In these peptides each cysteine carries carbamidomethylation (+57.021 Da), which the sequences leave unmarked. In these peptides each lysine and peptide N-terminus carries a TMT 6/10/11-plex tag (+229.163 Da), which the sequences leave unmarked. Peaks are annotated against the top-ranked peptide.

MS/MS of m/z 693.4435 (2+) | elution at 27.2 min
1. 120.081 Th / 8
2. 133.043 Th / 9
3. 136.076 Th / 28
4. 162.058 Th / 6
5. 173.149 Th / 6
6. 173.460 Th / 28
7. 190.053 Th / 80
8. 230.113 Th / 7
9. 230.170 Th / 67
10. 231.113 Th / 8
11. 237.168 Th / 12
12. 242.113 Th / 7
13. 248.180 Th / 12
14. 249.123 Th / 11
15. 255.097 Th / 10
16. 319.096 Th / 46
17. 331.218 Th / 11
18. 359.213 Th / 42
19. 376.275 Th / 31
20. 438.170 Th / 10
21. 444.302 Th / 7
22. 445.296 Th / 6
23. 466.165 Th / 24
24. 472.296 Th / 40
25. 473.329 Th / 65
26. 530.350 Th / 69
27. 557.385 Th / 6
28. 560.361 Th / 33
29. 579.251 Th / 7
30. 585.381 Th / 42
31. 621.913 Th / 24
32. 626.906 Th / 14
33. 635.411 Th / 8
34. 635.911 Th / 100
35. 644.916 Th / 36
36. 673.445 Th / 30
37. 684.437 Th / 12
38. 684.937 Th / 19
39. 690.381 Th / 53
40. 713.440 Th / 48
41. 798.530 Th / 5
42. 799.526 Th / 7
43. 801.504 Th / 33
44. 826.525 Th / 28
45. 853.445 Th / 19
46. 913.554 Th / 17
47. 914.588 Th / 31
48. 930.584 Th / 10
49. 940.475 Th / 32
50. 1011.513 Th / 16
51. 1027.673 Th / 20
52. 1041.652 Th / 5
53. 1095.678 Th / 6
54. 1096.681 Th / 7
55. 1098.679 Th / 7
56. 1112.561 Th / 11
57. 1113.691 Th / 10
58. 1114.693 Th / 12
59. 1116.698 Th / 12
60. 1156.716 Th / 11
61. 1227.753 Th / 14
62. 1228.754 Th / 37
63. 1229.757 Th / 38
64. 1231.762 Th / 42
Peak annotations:
473.33 → y2
560.36 → y3
673.45 → y4
801.50 → y5
914.59 → y6
1027.67 → y7
359.21 → b1
472.30 → b2
585.38 → b3
713.44 → b4
826.53 → b5
913.55 → b6
635.91 → b7(2+)
626.91 → b7-H2O(2+)
331.22 → a1
444.30 → a2
557.39 → a3
798.53 → a5
684.44 → prec-H2O(2+)
230.17 → whole tag
684.94 → prec-H2O(2+)+i
Interpretation: ELLQLSKP, probability 99%
Modified residues: only the fixed ones
Elemental formula: C58[13C]8H114N12[15N]2O17
Calculated monoisotopic mass: 1384.8695 Da
Error: +2.1 ppm
Explained intensity: 44%
Neutral mass: 1384.872 Da
Residues the ladder does not order: none

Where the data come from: The sample derives from Homo sapiens. The study asks why semen from a short ejaculatory abstinence gives better sperm quality and IVF outcomes. Normal men gave a semen sample after 3–7 days of abstinence and a second one after 1–3 hours, and sperm proteomes and protein lysine modifications were compared between the two abstinence periods. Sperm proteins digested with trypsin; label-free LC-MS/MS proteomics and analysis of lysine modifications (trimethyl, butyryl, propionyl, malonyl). Sample details: material: sperm from semen; clinical group: normal. The peptides result from digestion with trypsin. Mass spectrometer Orbitrap Fusion, fragmentation HCD.